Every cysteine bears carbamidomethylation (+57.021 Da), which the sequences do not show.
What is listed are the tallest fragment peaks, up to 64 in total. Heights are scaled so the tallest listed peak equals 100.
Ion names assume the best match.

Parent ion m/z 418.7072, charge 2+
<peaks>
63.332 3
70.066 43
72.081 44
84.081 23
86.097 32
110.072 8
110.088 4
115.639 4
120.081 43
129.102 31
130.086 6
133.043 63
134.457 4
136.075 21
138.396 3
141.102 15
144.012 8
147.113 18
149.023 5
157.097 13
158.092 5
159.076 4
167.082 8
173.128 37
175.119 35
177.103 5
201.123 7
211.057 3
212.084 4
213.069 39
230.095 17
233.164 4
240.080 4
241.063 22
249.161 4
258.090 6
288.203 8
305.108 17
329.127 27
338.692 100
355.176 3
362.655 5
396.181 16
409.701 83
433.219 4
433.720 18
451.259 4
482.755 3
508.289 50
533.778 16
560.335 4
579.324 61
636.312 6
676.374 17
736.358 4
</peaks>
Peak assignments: 70.07 [immonium P], 86.10 [immonium L/I], 133.04 [a1], 136.08 [immonium Y], 158.09 [y1-NH3], 175.12 [y1], 230.10 [a2], 240.08 [b2-H2O], 258.09 [b2], 288.20 [y2], 329.13 [b3], 338.69 [y6²⁺], 409.70 [p-H2O²⁺], 508.29 [y4], 579.32 [y5], 676.37 [y6]
Rank 1: CPAGYIR (99%)
Explained intensity: 55%; Cleavages seen: 5 of 6; Neutral mass: 835.400 Da

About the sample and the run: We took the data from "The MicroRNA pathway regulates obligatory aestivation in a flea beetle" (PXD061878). The sample analysed here came from Psylliodes chrysocephalus. Conditions of this sample: material: whole body, adult females (pool of 4). Proteolysis was carried out with trypsin. Fragmentation: HCD; instrument: Q Exactive.